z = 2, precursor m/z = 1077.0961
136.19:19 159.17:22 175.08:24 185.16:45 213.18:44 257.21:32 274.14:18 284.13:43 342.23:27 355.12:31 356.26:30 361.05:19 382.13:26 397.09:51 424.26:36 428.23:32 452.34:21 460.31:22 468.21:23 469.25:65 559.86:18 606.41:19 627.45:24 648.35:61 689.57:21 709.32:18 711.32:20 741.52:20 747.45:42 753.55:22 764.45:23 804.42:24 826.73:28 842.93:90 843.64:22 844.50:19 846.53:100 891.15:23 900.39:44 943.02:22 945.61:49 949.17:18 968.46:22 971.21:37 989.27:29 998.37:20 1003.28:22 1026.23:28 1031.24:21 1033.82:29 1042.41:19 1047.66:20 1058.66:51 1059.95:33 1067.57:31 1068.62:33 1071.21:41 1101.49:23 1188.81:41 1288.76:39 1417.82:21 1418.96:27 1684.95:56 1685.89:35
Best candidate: IVAANPGLETEIVVVSTVADR (confidence 99%)
Modifications: none
Molecular formula: C94H161N25O32
Share of listed intensity explained: 47%
Bonds covered: 13 of 20
Precursor neutral mass: 2152.178 Da
Fragment matches:
* 175.08 = y1
* 185.16 = a2
* 213.18 = b2
* 284.13 = b3
* 355.12 = b4
* 452.34 = b5-NH3
* 460.31 = y4
* 469.25 = b5
* 606.41 = b7-NH3
* 648.35 = y6
* 747.45 = y7
* 842.93 = y16^2
* 846.53 = y8
* 891.15 = y17-H2O^2
* 900.39 = y17^2
* 945.61 = y9
* 971.21 = y19^2
* 1058.66 = y10
* 1288.76 = y12
* 1417.82 = y13
* 1684.95 = y16
* 1685.89 = y16 iso1

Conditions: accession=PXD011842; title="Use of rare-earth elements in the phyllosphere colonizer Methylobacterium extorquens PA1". Species: Methylorubrum extorquens PA1. Experimental condition: strain: PA1; material: bacterial cells; setting: in planta (Arabidopsis thaliana phyllosphere). The enzyme used for digestion was trypsin. Instrument and fragmentation method: Orbitrap Fusion, HCD. Low-resolution MS/MS; allow 0.5 m/z on fragment masses.